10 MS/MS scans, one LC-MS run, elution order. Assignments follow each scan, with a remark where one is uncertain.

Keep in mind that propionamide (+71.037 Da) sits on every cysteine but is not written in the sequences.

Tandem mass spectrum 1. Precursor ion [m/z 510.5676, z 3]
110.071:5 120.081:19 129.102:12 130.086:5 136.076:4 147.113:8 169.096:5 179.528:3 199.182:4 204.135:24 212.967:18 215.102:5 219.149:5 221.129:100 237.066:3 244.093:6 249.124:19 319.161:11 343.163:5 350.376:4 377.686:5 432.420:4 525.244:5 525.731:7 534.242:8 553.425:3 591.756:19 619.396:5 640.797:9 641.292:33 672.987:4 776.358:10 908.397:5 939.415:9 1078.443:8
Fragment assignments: y1 +K 147.11; y2 +G 204.14; y3 +D 319.16; y7 776.36; y8 +Y 939.42; y9^2 +Q 534.24; y10^2 +D 591.76; y11^2 +V 641.29; b2 +TF 249.12; y1-18 129.10; y1-17 130.09; y9-18^2 525.24; y9-17^2 525.73; a2 221.13; int VD 215.10; int DQ 244.09; int VDQ 343.16; F immonium 120.08; Y immonium 136.08
Best hit: TFVDQYGQ(+0.98)RDDGK (0.90)
Chemical formula: C65H96N18O25
Calculated monoisotopic mass: 1528.6794 Da
Explained intensity: 77%
Stretches of unproven order: T1-F2, G7-D10

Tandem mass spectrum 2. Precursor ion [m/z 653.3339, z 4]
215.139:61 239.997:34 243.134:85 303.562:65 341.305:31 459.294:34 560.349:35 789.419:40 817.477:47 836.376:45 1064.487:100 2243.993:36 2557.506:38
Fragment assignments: y4 459.29; y5 +T 560.35; y8 +SAV 817.48; b2 +LE 243.13; a2 215.14
Best hit: LEAIEDDTVKETDSSSASAVTPSKK at M+2 (0.60); or another sequence or form (0.40)

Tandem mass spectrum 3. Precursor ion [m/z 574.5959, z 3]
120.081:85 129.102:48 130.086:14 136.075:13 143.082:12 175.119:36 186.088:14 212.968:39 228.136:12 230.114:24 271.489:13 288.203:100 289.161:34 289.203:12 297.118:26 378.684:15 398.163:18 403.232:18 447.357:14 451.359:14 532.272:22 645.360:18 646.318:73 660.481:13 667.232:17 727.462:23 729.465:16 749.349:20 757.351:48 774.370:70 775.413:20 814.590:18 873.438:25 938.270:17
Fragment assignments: y1 +R 175.12; y2 +I 288.20; y3 +D 403.23; y4 +E 532.27; y5 +N 646.32; y6 +Q 774.37; y7 +V 873.44; y6-17 757.35; y6-18^2 378.68; b3-18 297.12; b4-18 398.16; int GQ 186.09; int VQ 228.14; int QT 230.11; F immonium 120.08
Best hit: EGQTNN(+0.98)GFVQNEDIR (0.75); or EGQTN(+0.98)NGFVQNEDIR (0.15)

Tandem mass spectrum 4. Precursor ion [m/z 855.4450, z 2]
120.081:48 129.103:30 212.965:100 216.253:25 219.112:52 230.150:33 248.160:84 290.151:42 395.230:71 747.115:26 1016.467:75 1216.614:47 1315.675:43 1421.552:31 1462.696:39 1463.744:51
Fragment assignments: y2 +TK 248.16; y3 +F 395.23; y13 1463.74; b9 1016.47; b11 +SI 1216.61; b12 +V 1315.68; y1-18 129.10; y2-18 230.15; F immonium 120.08
Best hit: VFEGNRPTN(+0.98)SIVFTK (0.65); or VFEGN(+0.98)RPTNSIVFTK (0.25); or another sequence or form (0.10)
Too few site-determining ions to place the modification firmly.

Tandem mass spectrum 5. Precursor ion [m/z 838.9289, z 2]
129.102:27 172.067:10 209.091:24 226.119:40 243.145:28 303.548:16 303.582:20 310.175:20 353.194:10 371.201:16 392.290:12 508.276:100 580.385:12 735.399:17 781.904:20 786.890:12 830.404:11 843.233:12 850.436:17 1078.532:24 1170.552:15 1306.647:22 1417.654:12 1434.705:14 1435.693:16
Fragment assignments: y2 +YK 310.18; y4 +PT 508.28; y6 +NI 735.40; y7 +N(+0.98) 850.44; y9 +DI 1078.53; y11 +DL 1306.65; y12 +Q 1434.71; y13^2 +K 781.90; b2 +NK 243.15; b3 +Q 371.20; y1-18 129.10; b2-17 226.12; b3-18 353.19; p-17^2 830.40
Best hit: NKQDLDIN(+0.98)NIPTYK (0.95)
Chemical formula: C73H117N19O26
Calculated monoisotopic mass: 1675.8417 Da
Explained intensity: 70%
Stretches of unproven order: D4-L5, D6-I7, N9-I10, P11-T12, Y13-K14

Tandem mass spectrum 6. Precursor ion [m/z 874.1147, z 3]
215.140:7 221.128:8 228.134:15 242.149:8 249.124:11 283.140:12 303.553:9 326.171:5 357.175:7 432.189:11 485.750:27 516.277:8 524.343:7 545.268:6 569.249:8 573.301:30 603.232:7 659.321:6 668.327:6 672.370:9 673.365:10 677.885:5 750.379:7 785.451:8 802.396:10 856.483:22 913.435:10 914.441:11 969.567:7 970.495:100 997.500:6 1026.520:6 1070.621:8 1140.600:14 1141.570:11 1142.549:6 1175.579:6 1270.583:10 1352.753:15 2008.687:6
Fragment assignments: y6 516.28; y7 +G 573.30; y8 +V 672.37; y9 +L 785.45; y10 +A 856.48; y11 +L 969.57; y12 +T 1070.62; y15 +PGQ 1352.75; b3-18 326.17; b5-18 569.25; b6-18 668.33; int PGQ 283.14; int LQD 357.18
Best hit: ETLQDVSFTVM(+15.99)PGQTLALVGPSGAGK at M+1 (0.90)
Chemical formula: C114H187N29O39S
Calculated monoisotopic mass: 2618.3262 Da
Explained intensity: 30%
Stretches of unproven order: E1-M11, P12-Q14, P21-K26

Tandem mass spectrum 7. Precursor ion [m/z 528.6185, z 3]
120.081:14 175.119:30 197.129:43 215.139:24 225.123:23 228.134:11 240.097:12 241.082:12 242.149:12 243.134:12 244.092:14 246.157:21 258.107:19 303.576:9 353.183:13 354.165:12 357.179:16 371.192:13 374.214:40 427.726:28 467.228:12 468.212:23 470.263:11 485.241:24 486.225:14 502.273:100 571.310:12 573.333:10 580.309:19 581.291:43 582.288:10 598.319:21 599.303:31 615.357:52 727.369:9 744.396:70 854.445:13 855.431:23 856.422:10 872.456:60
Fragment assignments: y1 +R 175.12; y2 +A 246.16; y3 +Q 374.21; y4 +Q 502.27; y5 +L 615.36; y6 +E 744.40; y7 +Q 872.46; b2 +EL 243.13; b3 +Q 371.19; b5 +N(+0.98)L 599.30; y4-17 485.24; y6-17 727.37; y7-18 854.45; y7-17 855.43; y7-18^2 427.73; y10-18^2 598.32; b2-18 225.12; b3-18 353.18; b3-17 354.17; b4-18 468.21; b5-18 581.29; a2 215.14; a5 571.31; int QE-18 240.10; int LQ 242.15; int QN(+0.98) 244.09; int QE 258.11; int LQN(+0.98) 357.18; int LQN(+0.98)L 470.26
Best hit: ELQN(+0.98)LIQELQQAR (0.60); or ELQNLIQELQQAR at M+1 (0.20); or another sequence or form (0.20)
A deamidated peptide is hard to tell from a heavier isotope of the unmodified one.

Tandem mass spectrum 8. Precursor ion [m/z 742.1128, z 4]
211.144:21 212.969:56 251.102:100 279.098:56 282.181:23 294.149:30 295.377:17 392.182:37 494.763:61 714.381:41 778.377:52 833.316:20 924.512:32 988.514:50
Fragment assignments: y2 +M(+15.99)K 294.15; y7 778.38; y9 +PI 988.51; y9^2 494.76; b2 +DY 279.10; b3 +L 392.18; y7-64 714.38; y9-64 924.51; a2 251.10; int LP 211.14; int PIA 282.18
Best hit: DYLMSTHFWGPVANWGLPIAAINDM(+15.99)K at M+2 (0.60); or another sequence or form (0.40)

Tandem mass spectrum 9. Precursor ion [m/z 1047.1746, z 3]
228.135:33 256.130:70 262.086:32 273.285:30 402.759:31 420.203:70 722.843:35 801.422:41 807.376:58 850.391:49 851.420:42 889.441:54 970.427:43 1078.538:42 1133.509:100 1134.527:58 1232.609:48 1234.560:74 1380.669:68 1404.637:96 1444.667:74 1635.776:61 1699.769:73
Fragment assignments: y7 807.38; y8 +Y 970.43; y9 +Y 1133.51; y10 +T 1234.56; y12 +PI 1444.67; y12^2 722.84; y15 +PGT 1699.77; y15^2 850.39; b9 1078.54; y12-64 1380.67; int NI 228.14; int PGT 256.13
Best hit: YVNIMNMLVFTLPGTPITYYGEEIGM(+15.99)R at M+1 (0.40); or YVNIMN(+0.98)MLVFTLPGTPITYYGEEIGM(+15.99)R (0.25); or YVN(+0.98)IMNMLVFTLPGTPITYYGEEIGM(+15.99)R (0.25)
A deamidated peptide is hard to tell from a heavier isotope of the unmodified one.

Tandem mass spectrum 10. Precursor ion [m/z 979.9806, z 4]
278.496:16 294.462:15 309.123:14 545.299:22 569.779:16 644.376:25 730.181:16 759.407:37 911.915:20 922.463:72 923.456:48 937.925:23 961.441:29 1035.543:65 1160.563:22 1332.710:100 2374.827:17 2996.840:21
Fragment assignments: y4 545.30; y5 +V 644.38; y6 +D 759.41; y7 +Y 922.46; y8 +L 1035.54; y11 +PTV 1332.71; b10 1160.56; b16^2 911.92; b17^2 +V 961.44
Best hit: DLMDDLKSELSGNFEQVILGM(+15.99)MTPTVLYDVQELR at M+1 (0.45); or DLMDDLKSELSGNFEQVILGMM(+15.99)TPTVLYDVQELR at M+1 (0.45)
Too few site-determining ions to place the modification firmly.

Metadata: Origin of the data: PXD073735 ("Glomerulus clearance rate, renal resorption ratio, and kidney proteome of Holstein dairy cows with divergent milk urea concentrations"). Species of origin: Bos taurus. Protein cleavage by trypsin. Recorded on Q Exactive HF.